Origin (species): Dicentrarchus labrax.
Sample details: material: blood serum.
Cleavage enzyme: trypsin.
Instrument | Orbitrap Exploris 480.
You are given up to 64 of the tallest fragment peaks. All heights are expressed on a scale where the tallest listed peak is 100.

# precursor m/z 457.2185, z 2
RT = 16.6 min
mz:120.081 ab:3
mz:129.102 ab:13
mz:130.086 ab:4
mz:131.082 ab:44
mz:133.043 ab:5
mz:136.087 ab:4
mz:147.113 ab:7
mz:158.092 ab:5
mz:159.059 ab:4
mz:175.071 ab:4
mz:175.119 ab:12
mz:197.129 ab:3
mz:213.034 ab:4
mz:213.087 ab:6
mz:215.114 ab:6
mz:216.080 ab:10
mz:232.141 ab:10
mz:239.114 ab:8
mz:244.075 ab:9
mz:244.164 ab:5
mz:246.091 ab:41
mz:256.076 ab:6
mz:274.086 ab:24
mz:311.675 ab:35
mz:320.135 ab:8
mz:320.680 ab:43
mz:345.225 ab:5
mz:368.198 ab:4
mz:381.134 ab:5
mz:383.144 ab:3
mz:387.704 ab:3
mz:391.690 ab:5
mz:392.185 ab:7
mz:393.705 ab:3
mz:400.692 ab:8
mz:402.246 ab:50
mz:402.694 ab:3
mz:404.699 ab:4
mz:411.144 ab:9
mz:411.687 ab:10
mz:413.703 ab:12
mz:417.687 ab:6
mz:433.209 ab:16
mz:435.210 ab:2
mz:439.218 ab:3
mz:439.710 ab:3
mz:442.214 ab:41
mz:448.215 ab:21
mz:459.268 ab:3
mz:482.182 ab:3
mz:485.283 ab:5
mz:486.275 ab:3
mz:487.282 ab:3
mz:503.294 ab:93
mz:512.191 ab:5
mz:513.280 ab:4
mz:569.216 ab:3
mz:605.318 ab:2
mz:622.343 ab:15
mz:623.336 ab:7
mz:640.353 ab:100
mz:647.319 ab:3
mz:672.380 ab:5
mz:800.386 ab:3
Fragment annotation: 175.119 (y1), 232.141 (y2), 345.225 (y3), 402.246 (y4), 503.294 (y5), 640.353 (y6), 320.680 (y6 2+), 800.386 (y7), 400.692 (y7 2+), 274.086 (b2), 411.144 (b3), 512.191 (b4), 569.216 (b5), 158.092 (y1-NH3), 215.114 (y2-NH3), 485.283 (y5-H2O), 622.343 (y6-H2O), 311.675 (y6-H2O 2+), 391.690 (y7-H2O 2+), 392.185 (y7-NH3 2+), 256.076 (b2-H2O), 246.091 (a2), 448.215 (precursor-H2O 2+), 239.114 (int. HT), 133.043 (C(cam) immonium)
Best candidate: [Delta:H(2)C(2)]-SC[Carbamidomethyl]HTGLGR [90%]
Modified residues: an acetaldehyde adduct on the N-terminus and carbamidomethylation on C2 | Precursor mass error: -1.2 ppm | Intensity explained: 65% | Bond coverage: 7 of 7 | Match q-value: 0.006